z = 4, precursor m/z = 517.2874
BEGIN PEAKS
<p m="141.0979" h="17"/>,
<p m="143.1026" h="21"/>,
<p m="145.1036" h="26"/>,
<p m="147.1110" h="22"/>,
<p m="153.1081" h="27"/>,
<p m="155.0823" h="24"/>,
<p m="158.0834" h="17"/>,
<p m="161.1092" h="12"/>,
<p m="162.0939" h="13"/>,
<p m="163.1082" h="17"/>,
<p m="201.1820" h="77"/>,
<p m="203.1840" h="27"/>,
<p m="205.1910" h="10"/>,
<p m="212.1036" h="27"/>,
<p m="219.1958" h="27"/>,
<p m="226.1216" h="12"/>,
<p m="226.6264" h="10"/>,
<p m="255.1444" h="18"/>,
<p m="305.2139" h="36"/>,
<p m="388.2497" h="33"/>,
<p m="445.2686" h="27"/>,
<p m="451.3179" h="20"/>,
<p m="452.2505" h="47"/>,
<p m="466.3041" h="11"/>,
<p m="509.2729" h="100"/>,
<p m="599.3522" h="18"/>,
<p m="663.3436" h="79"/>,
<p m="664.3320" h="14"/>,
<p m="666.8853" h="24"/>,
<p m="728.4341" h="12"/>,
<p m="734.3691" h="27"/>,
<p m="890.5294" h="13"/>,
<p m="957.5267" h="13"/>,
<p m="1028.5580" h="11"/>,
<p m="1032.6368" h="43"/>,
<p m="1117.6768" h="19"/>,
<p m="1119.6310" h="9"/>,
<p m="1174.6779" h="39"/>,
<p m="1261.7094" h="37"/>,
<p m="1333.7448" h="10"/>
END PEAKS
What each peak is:
m/z 451.32: y(1)+
m/z 388.25: y(4)++
m/z 466.30: y(5)++
m/z 1117.68: y(7)+
m/z 1174.68: y(8)+
m/z 1261.71: y(9)+
m/z 666.89: y(10)++
m/z 452.25: b(1)+
m/z 509.27: b(2)+
m/z 663.34: b(4)+
m/z 734.37: b(5)+
m/z 445.27: b(2)-CH4SO+
m/z 155.08: internal-GP
m/z 212.10: internal-PN
m/z 305.21: cleaved tag
Proposed sequence: (+304.21)-M(+15.99)GPGAASGGERPNLK(+304.21) [99%]
Modifications: an iTRAQ 8-plex tag on the N-terminus, oxidation on M1 and an iTRAQ 8-plex tag on K15 | Formula: C73[13C]14H148N26[15N]2O27S | Theoretical neutral mass: 2065.1200 Da | Precursor error: +0.2 ppm | Matched intensity: 53%

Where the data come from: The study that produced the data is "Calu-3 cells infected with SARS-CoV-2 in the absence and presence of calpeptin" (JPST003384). Sample from Homo sapiens. Peptides were produced with trypsin as the protease. The experiment used TripleTOF 5600 as its mass spectrometer.